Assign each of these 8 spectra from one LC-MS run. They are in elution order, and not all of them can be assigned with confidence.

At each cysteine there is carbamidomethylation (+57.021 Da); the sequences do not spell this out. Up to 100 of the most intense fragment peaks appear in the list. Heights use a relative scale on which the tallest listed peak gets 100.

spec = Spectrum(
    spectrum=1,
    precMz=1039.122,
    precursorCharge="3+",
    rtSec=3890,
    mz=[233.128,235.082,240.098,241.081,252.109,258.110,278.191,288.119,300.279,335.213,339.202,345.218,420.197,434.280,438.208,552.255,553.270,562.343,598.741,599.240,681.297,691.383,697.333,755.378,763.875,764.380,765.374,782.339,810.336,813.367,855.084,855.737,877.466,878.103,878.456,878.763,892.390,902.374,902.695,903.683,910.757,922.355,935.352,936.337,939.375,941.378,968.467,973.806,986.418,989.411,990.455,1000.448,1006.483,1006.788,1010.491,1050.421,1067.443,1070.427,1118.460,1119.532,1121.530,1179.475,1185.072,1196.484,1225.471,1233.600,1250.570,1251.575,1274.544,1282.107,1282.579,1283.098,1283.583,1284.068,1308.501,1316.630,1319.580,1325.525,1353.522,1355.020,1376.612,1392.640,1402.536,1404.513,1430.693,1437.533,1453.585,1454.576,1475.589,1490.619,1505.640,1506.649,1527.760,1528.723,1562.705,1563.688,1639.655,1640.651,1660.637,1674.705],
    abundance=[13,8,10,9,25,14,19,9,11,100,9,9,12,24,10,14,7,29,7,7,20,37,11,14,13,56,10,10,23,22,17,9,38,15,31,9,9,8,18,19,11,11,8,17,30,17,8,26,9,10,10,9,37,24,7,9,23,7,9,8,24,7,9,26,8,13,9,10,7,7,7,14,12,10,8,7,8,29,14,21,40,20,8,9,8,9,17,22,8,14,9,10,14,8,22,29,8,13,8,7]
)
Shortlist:
  TGEPS[+79.9663]PPHDILHEPPDVVS[+79.9663]DDEK[+4.0251]DHGK[+4.0251], 90%
Calculated monoisotopic mass: 3114.3460 Da; From protein: RalA-binding protein 1 (RALBP1, Q15311); Protein positions: 44-70; Neutral mass: 3114.344 Da
What each peak is:
ion	m/z
b3	288.119
y3	345.218
b12++	681.297
y14-H3PO4++	764.380
y14++	813.367
b18-H2O++	990.455
y9	1118.460
y21-H3PO4++	1185.072
y22-H3PO4++	1233.600
b13-H3PO4	1392.640
y13-H3PO4	1430.693
b13	1490.619
y14-H3PO4	1527.760

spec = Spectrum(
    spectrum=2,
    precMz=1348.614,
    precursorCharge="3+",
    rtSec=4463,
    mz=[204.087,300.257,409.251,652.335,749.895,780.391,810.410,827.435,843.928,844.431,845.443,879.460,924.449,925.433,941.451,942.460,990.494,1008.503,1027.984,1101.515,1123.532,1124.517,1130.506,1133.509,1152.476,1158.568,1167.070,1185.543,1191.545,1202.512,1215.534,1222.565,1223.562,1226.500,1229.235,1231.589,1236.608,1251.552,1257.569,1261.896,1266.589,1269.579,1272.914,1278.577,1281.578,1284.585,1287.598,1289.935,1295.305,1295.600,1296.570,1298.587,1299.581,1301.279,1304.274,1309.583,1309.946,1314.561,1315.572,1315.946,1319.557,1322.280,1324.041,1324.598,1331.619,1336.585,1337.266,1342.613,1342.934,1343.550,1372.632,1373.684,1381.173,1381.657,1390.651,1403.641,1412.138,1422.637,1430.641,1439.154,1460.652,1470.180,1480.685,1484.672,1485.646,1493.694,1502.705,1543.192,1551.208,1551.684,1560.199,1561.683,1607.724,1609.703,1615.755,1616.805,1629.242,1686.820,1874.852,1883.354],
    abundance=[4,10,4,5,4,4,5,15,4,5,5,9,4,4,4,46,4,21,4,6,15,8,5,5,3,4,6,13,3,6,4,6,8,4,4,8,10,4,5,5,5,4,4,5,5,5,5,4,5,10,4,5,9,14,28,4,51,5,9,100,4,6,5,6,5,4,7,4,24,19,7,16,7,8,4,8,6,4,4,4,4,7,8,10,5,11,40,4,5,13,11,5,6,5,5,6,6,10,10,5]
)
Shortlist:
  K[+4.0251]ELNSNHDGADETS[+79.9663]EK[+4.0251]EQQEAIEHIDEVQNEIDR[+6.0201], 65%
  K[+4.0251]ELNSNHDGADET[+79.9663]SEK[+4.0251]EQQEAIEHIDEVQNEIDR[+6.0201], 35%
From protein: Isoform 2 of Protein SET (SET, Q01105-2); Protein positions: 11-44; Neutral mass: 4042.820 Da
What each peak is, assuming the first:
ion	m/z
y3	409.251
y5	652.335
y6	780.391
b7-NH3	810.410
b7	827.435
y14++	843.928
y14++ isotope	844.431
y7	879.460
b8-H2O	924.449
b8-NH3	925.433
b8	942.460
y8-H2O	990.494
y8	1008.503
y17-NH3++	1027.984
y9	1123.532
b20-H3PO4++	1130.506
y19-NH3++	1158.568
y19++	1167.070
b11	1185.543
b22-H3PO4++	1222.565
y20++	1231.589
y10	1236.608
b12-H2O	1296.570
b12	1314.561
precursor-H3PO4+++	1315.946
precursor-H2O+++	1342.613
precursor-NH3+++	1342.934
y11	1373.684
y23-H3PO4++	1381.173
b14-H3PO4	1484.672
y12	1502.705
y26-NH3++	1543.192
y26++	1551.684
y27-H3PO4++	1560.199
y14	1686.820
b32++	1874.852
b33-H3PO4++	1883.354

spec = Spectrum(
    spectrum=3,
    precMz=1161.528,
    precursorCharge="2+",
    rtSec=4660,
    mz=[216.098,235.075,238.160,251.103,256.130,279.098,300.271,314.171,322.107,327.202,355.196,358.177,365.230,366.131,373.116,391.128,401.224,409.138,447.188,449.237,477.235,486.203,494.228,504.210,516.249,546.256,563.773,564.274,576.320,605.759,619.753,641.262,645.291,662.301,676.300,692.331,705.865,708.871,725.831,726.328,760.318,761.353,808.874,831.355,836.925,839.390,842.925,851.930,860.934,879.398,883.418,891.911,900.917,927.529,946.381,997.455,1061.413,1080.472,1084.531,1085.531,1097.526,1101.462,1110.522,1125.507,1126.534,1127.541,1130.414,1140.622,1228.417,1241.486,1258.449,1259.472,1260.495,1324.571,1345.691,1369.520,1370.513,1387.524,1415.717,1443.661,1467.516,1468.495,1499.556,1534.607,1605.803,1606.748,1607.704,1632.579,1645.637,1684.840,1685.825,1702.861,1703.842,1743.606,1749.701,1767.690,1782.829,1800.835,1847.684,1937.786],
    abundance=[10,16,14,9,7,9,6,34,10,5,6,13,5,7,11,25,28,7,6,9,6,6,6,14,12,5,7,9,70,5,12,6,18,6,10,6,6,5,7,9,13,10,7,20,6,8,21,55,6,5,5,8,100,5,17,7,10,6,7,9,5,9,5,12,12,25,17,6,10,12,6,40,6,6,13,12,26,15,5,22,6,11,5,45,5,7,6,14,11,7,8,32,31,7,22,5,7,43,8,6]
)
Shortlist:
  SM[+15.9949]SSIPPYPASSLASSS[+79.9663]PPGSGR[+6.0201], 30%
  SM[+15.9949]SSIPPYPASSLAS[+79.9663]SSPPGSGR[+6.0201], 30%
  SM[+15.9949]SSIPPYPASSLASS[+79.9663]SPPGSGR[+6.0201], 10%
  SM[+15.9949]SSIPPYPASS[+79.9663]LASSSPPGSGR[+6.0201], 10%
  none of these, 20%
From protein: Liprin-alpha-1 (PPFIA1, Q13136); Protein positions: 677-699; Neutral mass: 2321.041 Da
What each peak is, assuming the first:
ion	m/z
b2	235.075
y2	238.160
internal PAS	256.130
b3	322.107
internal PPY	358.177
b4-H2O	391.128
b4	409.138
b5-H2O	504.210
internal PYPAS	516.249
y6	576.320
y18-H3PO4++	851.930
b8	879.398
y18-H2O++	891.911
y18++	900.917
y15-H3PO4	1345.691
y15	1443.661
y17-H3PO4	1605.803
y18-H3PO4	1702.861
y18-H2O	1782.829
y18	1800.835

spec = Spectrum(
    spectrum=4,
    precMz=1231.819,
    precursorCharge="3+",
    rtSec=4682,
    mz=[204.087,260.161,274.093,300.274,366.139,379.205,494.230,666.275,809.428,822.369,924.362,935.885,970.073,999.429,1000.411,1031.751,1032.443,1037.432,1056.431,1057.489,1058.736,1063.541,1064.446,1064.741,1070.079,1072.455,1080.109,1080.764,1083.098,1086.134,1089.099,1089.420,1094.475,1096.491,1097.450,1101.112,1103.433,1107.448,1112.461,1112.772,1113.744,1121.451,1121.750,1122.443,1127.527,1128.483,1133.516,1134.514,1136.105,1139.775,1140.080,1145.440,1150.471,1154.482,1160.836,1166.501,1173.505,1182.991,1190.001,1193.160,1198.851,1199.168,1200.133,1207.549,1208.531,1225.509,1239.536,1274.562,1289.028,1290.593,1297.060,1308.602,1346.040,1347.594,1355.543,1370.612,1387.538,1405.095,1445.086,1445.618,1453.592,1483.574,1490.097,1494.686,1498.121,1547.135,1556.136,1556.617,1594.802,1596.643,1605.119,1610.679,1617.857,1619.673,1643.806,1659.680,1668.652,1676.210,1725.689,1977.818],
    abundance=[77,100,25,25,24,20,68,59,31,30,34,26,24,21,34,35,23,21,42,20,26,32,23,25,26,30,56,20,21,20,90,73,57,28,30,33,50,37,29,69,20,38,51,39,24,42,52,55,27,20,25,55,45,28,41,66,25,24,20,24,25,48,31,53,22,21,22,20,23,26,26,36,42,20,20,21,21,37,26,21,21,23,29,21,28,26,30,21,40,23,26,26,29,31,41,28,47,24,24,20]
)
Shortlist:
  TR[+6.0201]DDGDEEGLLTHS[+79.9663]EEELEHS[+79.9663]QDTDADDGALQ, 85%
  TR[+6.0201]DDGDEEGLLTHS[+79.9663]EEELEHSQDT[+79.9663]DADDGALQ, 15%
Calculated monoisotopic mass: 3692.4256 Da; From protein: RNA-binding protein Raly (RALY, Q9UKM9); Protein positions: 275-306; Neutral mass: 3692.435 Da
What each peak is, assuming the first:
ion	m/z
y2	260.161
b3	379.205
b4	494.230
b6	666.275
b15-H3PO4++	822.369
b8	924.362
b16++	935.885
b17++	1000.411
b19-H3PO4++	1072.455
b10	1094.475
b19-H2O++	1112.461
b19++	1121.451
b20++	1190.001
precursor-H3PO4+++	1199.168
b11	1207.549
b12-H2O	1290.593
b12	1308.602
b23-H3PO4++	1346.040
y14-H3PO4	1483.574
b27-H3PO4++	1547.135
b30-H3PO4++	1668.652
y16-H3PO4	1725.689

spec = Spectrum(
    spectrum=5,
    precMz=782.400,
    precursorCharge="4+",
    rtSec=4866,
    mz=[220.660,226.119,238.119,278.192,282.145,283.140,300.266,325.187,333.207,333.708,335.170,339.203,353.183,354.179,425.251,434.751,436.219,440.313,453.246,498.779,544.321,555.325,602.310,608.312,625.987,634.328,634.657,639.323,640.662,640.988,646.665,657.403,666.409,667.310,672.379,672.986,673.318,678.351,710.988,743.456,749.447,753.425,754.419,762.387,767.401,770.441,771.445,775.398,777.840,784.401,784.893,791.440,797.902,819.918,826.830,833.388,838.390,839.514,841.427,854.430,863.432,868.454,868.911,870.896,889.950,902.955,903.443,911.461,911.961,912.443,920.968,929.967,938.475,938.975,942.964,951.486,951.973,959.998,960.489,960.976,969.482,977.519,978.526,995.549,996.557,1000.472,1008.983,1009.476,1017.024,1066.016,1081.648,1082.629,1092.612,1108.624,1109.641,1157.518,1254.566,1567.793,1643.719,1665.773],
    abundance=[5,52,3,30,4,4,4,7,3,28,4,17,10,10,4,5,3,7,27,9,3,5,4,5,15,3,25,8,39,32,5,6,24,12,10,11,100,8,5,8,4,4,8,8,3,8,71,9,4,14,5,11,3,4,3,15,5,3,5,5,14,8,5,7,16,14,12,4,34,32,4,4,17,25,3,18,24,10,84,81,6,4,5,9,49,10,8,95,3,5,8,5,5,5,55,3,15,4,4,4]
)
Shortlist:
  K[+4.0251]WPQGAVPQLPPSAPATSEMTTT[+79.9663]PER[+6.0201]PR[+6.0201], 65%
  K[+4.0251]WPQGAVPQLPPSAPATS[+79.9663]EMTTTPER[+6.0201]PR[+6.0201], 15%
  K[+4.0251]WPQGAVPQLPPSAPAT[+79.9663]SEMTTTPER[+6.0201]PR[+6.0201], 10%
From protein: Multifunctional protein CAD (CAD, P27708); Protein positions: 1811-1838; Neutral mass: 3125.571 Da
What each peak is, assuming the first:
ion	m/z
y3++	220.660
internal PQ	226.119
y2	278.192
internal PPS	282.145
internal PQG	283.140
internal VPQ	325.187
y5++	333.708
internal PQL	339.203
internal PPSA	353.183
internal PQGA	354.179
b8++	434.751
y3	440.313
internal PQGAV	453.246
b9++	498.779
b4	544.321
b10++	555.325
y5	666.409
b6	672.379
y18+++	673.318
a7	743.456
y6-H3PO4	749.447
b7-NH3	754.419
b7	771.445
y14-H3PO4++	784.401
y15-H3PO4++	819.918
y14++	833.388
y16-H3PO4++	863.432
y15++	868.911
y17-H3PO4++	911.961
y18-H3PO4++	960.489
b9	996.557
y18-H2O++	1000.472
y18++	1009.476
y19-H3PO4++	1017.024
y19++	1066.016
a10	1081.648
b10-NH3	1092.612
b10	1109.641
y14-H3PO4	1567.793
y14	1665.773

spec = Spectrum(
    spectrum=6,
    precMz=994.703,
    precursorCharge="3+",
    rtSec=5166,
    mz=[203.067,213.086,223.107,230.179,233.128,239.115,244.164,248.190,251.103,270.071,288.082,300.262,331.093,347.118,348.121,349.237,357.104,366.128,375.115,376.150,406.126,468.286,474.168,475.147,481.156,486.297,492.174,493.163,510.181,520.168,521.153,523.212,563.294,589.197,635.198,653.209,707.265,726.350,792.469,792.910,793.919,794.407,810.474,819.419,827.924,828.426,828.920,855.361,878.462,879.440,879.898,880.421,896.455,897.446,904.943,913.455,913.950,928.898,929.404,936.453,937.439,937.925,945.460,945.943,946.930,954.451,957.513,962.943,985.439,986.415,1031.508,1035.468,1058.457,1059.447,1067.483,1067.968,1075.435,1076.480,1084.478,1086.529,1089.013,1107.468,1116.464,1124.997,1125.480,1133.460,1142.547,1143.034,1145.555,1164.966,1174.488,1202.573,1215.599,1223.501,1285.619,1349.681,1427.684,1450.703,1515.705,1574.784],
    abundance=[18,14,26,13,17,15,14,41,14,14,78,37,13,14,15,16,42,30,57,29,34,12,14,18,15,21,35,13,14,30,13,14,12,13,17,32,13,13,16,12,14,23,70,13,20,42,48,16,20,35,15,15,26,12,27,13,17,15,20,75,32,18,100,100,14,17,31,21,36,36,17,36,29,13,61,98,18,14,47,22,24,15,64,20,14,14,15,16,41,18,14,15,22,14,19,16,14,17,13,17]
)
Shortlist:
  DGDSYDPYDFS[+79.9663]DT[+79.9663]EEEM[+15.9949]PQVHTPK[+4.0251], 95%
Calculated monoisotopic mass: 2981.0813 Da; From protein: DNA replication licensing factor MCM3 (MCM3, P25205); Protein positions: 701-724; Neutral mass: 2981.087 Da
What each peak is:
ion	m/z
y2-H2O	230.179
y2	248.190
b3-H2O	270.071
b3	288.082
a4	347.118
internal DSY-H2O	348.121
y3	349.237
b4-H2O	357.104
internal DSY	366.128
b4	375.115
internal YDP	376.150
internal EEM[+15.9949]	406.126
y4-H2O	468.286
internal DSYD	481.156
y4	486.297
b5-H2O	520.168
internal PQVHT	563.294
b6-H2O	635.198
b6	653.209
y7-H2O	792.469
y7	810.474
y14-H3PO4++	855.361
y8	957.513
y18-H3PO4++	1116.464
y10	1215.599
y12-H3PO4	1427.684

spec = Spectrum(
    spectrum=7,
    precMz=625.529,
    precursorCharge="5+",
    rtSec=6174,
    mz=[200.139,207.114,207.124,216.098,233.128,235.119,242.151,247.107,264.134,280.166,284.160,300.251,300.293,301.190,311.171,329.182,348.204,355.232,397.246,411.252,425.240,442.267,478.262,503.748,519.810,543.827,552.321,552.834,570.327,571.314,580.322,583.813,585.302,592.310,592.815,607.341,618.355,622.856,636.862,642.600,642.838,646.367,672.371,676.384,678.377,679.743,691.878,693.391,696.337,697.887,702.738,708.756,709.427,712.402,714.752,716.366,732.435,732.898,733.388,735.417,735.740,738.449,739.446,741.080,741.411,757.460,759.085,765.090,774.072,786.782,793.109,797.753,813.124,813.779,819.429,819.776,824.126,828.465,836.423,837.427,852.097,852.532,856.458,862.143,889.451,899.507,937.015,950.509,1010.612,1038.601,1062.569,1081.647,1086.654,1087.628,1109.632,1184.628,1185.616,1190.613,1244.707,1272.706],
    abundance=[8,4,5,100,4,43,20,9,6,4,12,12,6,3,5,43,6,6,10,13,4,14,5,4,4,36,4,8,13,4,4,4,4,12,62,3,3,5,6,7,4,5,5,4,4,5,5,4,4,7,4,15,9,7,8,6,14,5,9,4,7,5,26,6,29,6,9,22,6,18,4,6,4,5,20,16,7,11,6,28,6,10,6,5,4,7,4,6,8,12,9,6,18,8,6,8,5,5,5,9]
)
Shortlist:
  TNILQYAS[+79.9663]TR[+6.0201]PPTLSPIPHIPR[+6.0201]S[+79.9663]PYK[+4.0251], 30%
  TNILQYASTR[+6.0201]PPTLS[+79.9663]PIPHIPR[+6.0201]S[+79.9663]PYK[+4.0251], 30%
  TNILQYASTR[+6.0201]PPT[+79.9663]LSPIPHIPR[+6.0201]S[+79.9663]PYK[+4.0251], 15%
  TNILQYAST[+79.9663]R[+6.0201]PPTLSPIPHIPR[+6.0201]S[+79.9663]PYK[+4.0251], 15%
From protein: Retinoblastoma-associated protein (RB1, P06400); Protein positions: 766-791; Neutral mass: 3122.609 Da
What each peak is, assuming the first:
ion	m/z
internal PH-CO	207.124
b2	216.098
internal PH	235.119
internal LQ	242.151
a3	301.190
b3-H2O	311.171
b3	329.182
internal IPH	348.204
internal ILQ	355.232
y3	411.252
b4-NH3	425.240
b4	442.267
y9-H3PO4++	543.827
b5-H2O	552.321
b5	570.327
y9-H2O++	583.813
y9++	592.815
y11++	697.887
b6-NH3	716.366
y12-NH3++	732.898
b6	733.388
y6-H3PO4	739.446
y12++	741.411
y19+++	774.072
y20+++	797.753
y6-H2O	819.429
y6	837.427
y21+++	852.097
y7-H3PO4	852.532
y16-NH3++	937.015
y7	950.509
y9-H3PO4	1086.654
y9	1184.628

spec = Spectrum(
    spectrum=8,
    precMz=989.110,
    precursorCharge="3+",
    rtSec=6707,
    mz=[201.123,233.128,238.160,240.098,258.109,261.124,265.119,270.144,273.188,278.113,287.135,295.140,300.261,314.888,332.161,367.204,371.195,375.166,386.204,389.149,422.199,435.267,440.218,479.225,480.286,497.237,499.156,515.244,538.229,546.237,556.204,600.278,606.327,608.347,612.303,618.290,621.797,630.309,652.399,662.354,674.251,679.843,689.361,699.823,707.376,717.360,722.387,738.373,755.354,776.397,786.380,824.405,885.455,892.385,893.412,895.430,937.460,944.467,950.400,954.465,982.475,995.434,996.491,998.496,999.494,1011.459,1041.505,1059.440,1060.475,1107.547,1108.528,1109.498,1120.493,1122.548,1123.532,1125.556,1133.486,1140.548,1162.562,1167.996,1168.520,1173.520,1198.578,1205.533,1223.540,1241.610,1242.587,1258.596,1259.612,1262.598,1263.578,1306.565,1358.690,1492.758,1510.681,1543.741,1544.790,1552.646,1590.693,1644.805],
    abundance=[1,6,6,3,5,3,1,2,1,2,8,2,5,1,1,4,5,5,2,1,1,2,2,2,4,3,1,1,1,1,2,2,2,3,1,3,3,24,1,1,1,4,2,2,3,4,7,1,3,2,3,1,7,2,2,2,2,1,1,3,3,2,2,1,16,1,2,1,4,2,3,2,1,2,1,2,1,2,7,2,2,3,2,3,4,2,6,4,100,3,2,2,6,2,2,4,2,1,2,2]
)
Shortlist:
  TSS[+79.9663]ISGPLS[+79.9663]PAYTGQVPYNYNQLEGR[+6.0201], 35%
  TS[+79.9663]SISGPLS[+79.9663]PAYTGQVPYNYNQLEGR[+6.0201], 30%
  T[+79.9663]SSISGPLS[+79.9663]PAYTGQVPYNYNQLEGR[+6.0201], 15%
  TSSIS[+79.9663]GPLS[+79.9663]PAYTGQVPYNYNQLEGR[+6.0201], 15%
From protein: Isoform 2 of Spectrin beta chain, non-erythrocytic 1 (SPTBN1, Q01082-3); Protein positions: 6-31; Neutral mass: 2964.308 Da
What each peak is, assuming the first:
ion	m/z
internal IS	201.123
internal PY-CO	233.128
y2	238.160
b3-H3PO4	258.109
internal PY	261.124
internal YT	265.119
internal YN	278.113
internal TGQ	287.135
internal PAY	332.161
y3	367.204
b4-H3PO4	371.195
internal PYN	375.166
internal TGQV	386.204
y4	480.286
internal S[+79.9663]PAY	499.156
b6-H3PO4	515.244
internal PYNY	538.229
b5	556.204
y5	608.347
b7-H3PO4	612.303
internal PAYTGQ	618.290
y10-NH3++	621.797
y10++	630.309
y11++	679.843
y6	722.387
y7	885.455
b9-H3PO4	892.385
y15-H2O++	895.430
y8-NH3	982.475
y8	999.494
b11-H3PO4	1060.475
y9	1162.562
b12-H3PO4	1223.540
y10-H2O	1241.610
y10-NH3	1242.587
y10	1259.612
y11	1358.690
y14	1644.805

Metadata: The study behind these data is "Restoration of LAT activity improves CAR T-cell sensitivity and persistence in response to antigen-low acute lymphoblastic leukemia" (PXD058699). Species sampled: Homo sapiens. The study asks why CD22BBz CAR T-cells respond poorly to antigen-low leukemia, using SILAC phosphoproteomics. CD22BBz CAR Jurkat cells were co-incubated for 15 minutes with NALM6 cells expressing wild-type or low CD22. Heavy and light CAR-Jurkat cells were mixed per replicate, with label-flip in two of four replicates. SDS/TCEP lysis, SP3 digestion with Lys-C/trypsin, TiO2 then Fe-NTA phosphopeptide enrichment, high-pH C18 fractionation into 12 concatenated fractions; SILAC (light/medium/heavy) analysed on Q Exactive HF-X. Sample details: strain: Jurkat (CD22BBz CAR clone) co-incubated with NALM6; material: cells; time: 15 min co-incubation; extract: phosphopeptides (TiO2 and Fe-NTA enrichment); fraction: high pH fraction 5. Enzyme: trypsin. Measured on Q Exactive HF-X (HCD).